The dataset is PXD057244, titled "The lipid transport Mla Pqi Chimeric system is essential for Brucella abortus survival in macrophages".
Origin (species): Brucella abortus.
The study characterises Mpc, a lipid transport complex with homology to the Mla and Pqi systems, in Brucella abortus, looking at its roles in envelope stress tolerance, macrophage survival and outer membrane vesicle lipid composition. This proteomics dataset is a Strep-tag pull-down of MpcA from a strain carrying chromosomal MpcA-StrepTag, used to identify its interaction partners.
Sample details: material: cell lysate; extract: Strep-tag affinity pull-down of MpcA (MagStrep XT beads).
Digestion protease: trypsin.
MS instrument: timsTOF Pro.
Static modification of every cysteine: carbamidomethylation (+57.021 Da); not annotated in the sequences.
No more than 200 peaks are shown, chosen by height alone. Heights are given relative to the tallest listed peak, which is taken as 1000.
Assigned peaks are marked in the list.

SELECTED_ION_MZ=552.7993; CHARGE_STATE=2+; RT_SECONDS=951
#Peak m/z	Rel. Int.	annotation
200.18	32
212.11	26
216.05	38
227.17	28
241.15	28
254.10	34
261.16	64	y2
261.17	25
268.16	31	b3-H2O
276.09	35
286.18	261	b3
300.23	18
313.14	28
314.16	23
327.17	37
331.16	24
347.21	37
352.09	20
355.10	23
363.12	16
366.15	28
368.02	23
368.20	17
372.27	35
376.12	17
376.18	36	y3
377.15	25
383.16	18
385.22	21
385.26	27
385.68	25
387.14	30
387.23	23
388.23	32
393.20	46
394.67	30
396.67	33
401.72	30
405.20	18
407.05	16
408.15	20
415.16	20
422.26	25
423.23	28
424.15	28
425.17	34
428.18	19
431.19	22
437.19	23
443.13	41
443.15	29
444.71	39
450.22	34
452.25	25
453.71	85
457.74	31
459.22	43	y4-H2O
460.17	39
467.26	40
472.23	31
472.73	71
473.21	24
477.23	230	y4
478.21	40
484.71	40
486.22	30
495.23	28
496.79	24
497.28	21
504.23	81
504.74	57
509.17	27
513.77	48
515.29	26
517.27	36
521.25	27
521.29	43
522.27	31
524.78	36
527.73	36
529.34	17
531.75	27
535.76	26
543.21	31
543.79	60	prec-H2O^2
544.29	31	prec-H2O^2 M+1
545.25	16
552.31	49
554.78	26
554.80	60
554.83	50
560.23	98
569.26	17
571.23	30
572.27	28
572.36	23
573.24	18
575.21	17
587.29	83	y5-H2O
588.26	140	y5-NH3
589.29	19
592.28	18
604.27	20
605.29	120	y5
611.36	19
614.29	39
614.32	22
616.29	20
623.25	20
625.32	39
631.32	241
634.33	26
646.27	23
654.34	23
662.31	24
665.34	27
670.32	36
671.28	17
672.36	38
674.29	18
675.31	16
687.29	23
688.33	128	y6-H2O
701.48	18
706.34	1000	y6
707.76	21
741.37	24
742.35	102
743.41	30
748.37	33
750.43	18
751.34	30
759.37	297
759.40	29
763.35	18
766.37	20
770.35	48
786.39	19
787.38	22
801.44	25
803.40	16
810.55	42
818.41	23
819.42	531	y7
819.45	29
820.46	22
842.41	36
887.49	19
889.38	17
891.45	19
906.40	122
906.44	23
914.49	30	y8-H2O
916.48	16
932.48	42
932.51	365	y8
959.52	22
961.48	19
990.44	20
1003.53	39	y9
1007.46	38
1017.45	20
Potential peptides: {"TALITQTDNK": "99%"}
Modified residues: none
Chemical formula: C46H81N13O18
Calculated mass: 1103.5823 Da
Error: +1.6 ppm
Share of listed intensity explained: 40%
Cleavages seen: 8 of 9
From protein: Transglycosylase SLT domain protein (BruAb1_0067, Q57FU9)
Protein positions: 40-49
Organism: Brucella abortus
Observed mass: 1103.584 Da
Another precursor seems to contribute: VTM[+15.9949]QNLNDR [z=2] - 517.27 [y4]; 631.32 [y5]; 759.37 [y6]; 1007.46 [y8]